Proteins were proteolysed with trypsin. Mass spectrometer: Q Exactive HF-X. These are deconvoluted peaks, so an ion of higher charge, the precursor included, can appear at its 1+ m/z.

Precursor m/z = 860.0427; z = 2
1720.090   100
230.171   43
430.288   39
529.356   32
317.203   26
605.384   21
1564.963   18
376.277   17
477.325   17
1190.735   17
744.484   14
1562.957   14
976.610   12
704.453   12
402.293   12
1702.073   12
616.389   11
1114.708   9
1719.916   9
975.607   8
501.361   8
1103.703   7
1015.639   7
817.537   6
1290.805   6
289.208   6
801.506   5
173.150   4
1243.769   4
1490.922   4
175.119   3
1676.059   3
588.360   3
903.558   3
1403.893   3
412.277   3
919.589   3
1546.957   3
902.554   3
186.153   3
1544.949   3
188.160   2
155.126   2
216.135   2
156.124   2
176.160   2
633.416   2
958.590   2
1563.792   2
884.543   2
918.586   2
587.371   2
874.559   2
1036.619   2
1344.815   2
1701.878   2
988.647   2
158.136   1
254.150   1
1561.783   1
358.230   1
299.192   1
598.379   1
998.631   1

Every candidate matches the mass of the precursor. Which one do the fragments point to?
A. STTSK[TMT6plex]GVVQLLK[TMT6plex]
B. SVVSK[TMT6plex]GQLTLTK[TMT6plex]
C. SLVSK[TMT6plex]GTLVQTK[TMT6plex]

The peptide is SLVSK[TMT6plex]GTLVQTK[TMT6plex] (C). b and y ions matched to peaks: 1 for A, 2 for B and 12 for C.

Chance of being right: 99%
Fragment assignments: 230.171 = cleaved tag | 376.277 = y1 | 477.325 = y2 | 587.371 = y3-18 | 588.360 = y3-17 | 605.384 = y3 | 704.453 = y4 | 744.484 = b5 | 801.506 = b6 | 817.537 = y5 | 874.559 = a7 | 884.543 = b7-18 | 902.554 = b7 | 918.586 = y6 | 975.607 = y7 | 1015.639 = b8 | 1114.708 = b9